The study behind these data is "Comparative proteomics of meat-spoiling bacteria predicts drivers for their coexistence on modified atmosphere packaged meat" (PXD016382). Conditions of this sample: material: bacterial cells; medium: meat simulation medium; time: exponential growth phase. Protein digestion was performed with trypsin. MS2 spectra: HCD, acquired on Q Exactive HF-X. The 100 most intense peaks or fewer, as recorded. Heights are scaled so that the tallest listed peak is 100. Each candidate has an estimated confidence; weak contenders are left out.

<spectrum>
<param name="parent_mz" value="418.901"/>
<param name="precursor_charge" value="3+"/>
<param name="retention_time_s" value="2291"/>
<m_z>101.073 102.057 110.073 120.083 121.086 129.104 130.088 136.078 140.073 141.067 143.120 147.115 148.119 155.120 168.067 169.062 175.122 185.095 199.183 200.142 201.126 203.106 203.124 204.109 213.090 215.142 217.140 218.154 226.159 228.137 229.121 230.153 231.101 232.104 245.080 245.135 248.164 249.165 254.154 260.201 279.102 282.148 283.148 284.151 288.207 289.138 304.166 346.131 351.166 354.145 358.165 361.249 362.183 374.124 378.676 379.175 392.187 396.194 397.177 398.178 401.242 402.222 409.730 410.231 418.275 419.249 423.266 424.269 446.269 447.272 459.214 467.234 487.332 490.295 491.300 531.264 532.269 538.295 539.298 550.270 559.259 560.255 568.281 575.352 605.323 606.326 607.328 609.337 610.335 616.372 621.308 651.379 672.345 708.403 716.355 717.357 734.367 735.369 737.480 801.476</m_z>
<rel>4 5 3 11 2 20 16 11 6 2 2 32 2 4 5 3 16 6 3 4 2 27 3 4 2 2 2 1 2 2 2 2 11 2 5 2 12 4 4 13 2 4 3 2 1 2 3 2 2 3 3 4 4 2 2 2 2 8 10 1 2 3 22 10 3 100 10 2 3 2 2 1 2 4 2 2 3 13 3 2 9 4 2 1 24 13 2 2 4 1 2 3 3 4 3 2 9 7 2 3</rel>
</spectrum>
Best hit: SEHLTAENIIK (confident)
Mods: none | Formula: C54H91N15O19 | Monoisotopic mass: 1253.6616 Da | Bonds covered: 7 of 10 | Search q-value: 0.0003
Fragment ions:
m/z 147.115: y1
m/z 129.104: y1-H2O
m/z 130.088: y1-NH3
m/z 260.201: y2
m/z 102.057: imm(E)
m/z 110.073: imm(H)
m/z 354.145: b3
m/z 148.119: y1 13C
m/z 487.332: y4
m/z 568.281: b5
m/z 621.308: b6-H2O
m/z 550.270: b5-H2O
m/z 467.234: b4
m/z 616.372: y5